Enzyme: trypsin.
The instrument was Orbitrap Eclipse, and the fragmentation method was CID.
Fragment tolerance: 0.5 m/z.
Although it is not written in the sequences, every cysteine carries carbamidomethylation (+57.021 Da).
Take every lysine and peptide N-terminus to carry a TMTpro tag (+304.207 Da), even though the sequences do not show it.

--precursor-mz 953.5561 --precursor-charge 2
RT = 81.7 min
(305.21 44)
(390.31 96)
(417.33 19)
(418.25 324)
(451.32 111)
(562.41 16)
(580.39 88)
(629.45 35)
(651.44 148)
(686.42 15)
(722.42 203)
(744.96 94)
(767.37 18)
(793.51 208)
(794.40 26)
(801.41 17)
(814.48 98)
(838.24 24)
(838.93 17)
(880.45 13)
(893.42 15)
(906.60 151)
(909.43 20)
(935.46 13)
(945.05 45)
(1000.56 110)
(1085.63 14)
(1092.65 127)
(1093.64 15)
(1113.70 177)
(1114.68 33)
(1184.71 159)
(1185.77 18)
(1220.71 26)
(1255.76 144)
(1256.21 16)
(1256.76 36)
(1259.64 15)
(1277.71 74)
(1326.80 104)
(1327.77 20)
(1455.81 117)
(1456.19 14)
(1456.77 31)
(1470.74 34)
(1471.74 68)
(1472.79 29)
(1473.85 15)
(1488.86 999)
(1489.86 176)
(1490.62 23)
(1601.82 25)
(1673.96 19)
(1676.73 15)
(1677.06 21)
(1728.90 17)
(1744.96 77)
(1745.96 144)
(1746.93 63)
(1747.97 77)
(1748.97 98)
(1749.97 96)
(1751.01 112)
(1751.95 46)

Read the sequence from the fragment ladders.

Neutral precursor mass: 1905.098 Da, from m/z 953.5561 at charge 2+.

y fragments, read from the C-terminus, starting with one water and one proton (19.018):
y1 451.32: +432.30 = K(+304.21)
y2 580.39: +129.07 = E
y3 651.44: +71.05 = A
y4 722.42: +70.98 = A
y5 793.51: +71.09 = A
y6 906.60: +113.09 = L/I
y7 1092.65: +186.05 = W
y8 1220.71: +128.06 = Q
y9 1277.71: +57.00 = G
y11 1488.86: +211.15 = maybe N + P; order not shown
From the final y ion to the whole peptide (MH+): 417.24 = L/I with the terminal +304.21

We read the b series from the N-terminus, starting from a proton (1.007):
b1 418.25: +417.24 = L/I with the terminal +304.21
b3 629.45: +211.20 = maybe N + P; order not shown
b4 686.42: +56.97 = G
b5 814.48: +128.06 = Q
b6 1000.56: +186.08 = W
b7 1113.70: +113.14 = L/I
b8 1184.71: +71.01 = A
b9 1255.76: +71.05 = A
b10 1326.80: +71.04 = A
b11 1455.81: +129.01 = E
From the last b ion to the whole peptide (MH+ - H2O): 432.28 = K(+304.21)

That gives L<211.20>GQWLAAAEK; these steps do not settle the rest. L is written for L/I.

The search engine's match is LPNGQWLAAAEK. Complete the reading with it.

PN accounts for the 211.20 gap (calc. 211.096).
Whole peptide: calculated 1905.097 Da, measured 1905.098.

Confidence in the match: 0.99
Peak identities: 390.31 a1+ | 418.25 b1+ | 451.32 y1+ | 562.41 y2-H2O+ | 580.39 y2+ | 629.45 b3+ | 651.44 y3+ | 686.42 b4+ | 722.42 y4+ | 744.96 y11++ | 793.51 y5+ | 794.40 y5+ iso1 | 814.48 b5+ | 906.60 y6+ | 1000.56 b6+ | 1092.65 y7+ | 1093.64 y7+ iso1 | 1113.70 b7+ | 1114.68 b7+ iso1 | 1184.71 b8+ | 1185.77 b8+ iso1 | 1220.71 y8+ | 1255.76 b9+ | 1277.71 y9+ | 1326.80 b10+ | 1327.77 b10+ iso1 | 1455.81 b11+ | 1470.74 y11-H2O+ | 1471.74 y11-NH3+ | 1472.79 y11-NH3+ iso1 | 1488.86 y11+ | 1489.86 y11+ iso1